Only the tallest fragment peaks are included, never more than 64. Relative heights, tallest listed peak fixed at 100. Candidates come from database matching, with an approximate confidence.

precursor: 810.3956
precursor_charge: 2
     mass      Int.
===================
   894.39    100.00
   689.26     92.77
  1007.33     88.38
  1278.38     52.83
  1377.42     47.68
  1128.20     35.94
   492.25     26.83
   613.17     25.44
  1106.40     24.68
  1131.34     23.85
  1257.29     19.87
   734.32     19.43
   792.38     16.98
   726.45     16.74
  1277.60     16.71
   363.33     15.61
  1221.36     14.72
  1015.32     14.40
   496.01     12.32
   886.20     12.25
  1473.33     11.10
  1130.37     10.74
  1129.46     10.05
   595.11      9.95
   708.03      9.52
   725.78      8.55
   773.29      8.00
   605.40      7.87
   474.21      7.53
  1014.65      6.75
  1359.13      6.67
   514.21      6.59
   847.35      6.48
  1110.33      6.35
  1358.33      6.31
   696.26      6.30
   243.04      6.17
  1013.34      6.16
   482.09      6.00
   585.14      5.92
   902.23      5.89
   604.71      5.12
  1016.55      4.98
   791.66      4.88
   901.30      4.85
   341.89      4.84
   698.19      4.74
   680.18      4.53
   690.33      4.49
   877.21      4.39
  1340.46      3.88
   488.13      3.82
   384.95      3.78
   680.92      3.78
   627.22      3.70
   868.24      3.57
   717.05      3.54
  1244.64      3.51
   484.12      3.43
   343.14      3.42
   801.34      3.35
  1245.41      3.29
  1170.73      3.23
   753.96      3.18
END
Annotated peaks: 243.04 = b2, 341.89 = b3, 363.33 = y3, 474.21 = y4-H2O, 492.25 = y4, 496.01 = b5-H2O, 514.21 = b5, 585.14 = a6, 595.11 = b6-H2O, 605.40 = y5, 613.17 = b6, 689.26 = y12²⁺, 698.19 = a7, 717.05 = y6-NH3, 726.45 = b7, 734.32 = y6, 753.96 = y13²⁺, 801.34 = precursor-H2O²⁺, 868.24 = b8-H2O, 877.21 = y7-NH3, 886.20 = b8, 894.39 = y7, 1007.33 = y8, 1015.32 = b9, 1106.40 = y9, 1110.33 = b10-H2O, 1128.20 = b10, 1221.36 = y10, 1257.29 = b11, 1278.38 = y11, 1340.46 = b12-H2O, 1358.33 = b12, 1359.13 = b12 13C, 1377.42 = y12, 1473.33 = b13
Peptide matches:
1. IEVGDVIC[+57.0215]EIETDK - 99%
Modified residues: carbamidomethylation on C8
Precursor mass error: +0.4 ppm
Observed mass: 1618.777 Da
Order not fixed by the main ion series: none

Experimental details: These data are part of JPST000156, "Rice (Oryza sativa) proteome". Sample source (organism): Oryza sativa. Experimental condition: material: undifferentiated cultured cells; extract: tryptic digest; fraction: SCX fraction 2. For digestion, trypsin was used. Acquired on LTQ Orbitrap. Fragment m/z values are accurate only to about 0.5.